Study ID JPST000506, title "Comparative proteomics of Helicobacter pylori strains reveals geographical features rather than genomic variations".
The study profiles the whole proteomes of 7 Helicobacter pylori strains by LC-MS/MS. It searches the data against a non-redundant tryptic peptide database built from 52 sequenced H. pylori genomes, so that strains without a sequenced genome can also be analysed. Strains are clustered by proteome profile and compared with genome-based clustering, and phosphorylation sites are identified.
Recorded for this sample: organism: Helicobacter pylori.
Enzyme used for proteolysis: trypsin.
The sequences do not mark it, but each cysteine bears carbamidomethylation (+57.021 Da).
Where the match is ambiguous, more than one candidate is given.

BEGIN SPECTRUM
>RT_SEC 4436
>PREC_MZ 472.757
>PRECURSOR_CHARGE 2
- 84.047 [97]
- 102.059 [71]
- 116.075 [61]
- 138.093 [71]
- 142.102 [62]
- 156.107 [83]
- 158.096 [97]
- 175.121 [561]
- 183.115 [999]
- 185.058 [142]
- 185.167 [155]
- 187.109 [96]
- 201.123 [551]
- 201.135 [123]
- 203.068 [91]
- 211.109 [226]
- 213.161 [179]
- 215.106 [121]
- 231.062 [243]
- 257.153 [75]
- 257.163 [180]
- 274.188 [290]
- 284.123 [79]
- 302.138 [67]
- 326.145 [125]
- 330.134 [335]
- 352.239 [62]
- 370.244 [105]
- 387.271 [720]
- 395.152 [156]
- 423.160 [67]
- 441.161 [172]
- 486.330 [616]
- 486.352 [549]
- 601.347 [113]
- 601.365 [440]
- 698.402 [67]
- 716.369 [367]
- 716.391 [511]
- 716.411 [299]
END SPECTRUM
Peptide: EVDDVLVR
Match confidence: 99%
Monoisotopic mass: 943.4975 Da
Explained intensity: 53%
Bond coverage: 6 of 7
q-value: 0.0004
Measured neutral mass: 943.499 Da
Peaks accounted for: 175.121: y1+ | 274.188: y2+ | 387.271: y3+ | 486.330: y4+ | 601.365: y5+ | 716.391: y6+ | 158.096: y1-NH3+ | 257.163: y2-NH3+ | 370.244: y3-NH3+ | 211.109: b2-H2O+ | 441.161: b4-H2O+ | 201.123: a2+ | 203.068: int DD-CO | 213.161: int VL | 231.062: int DD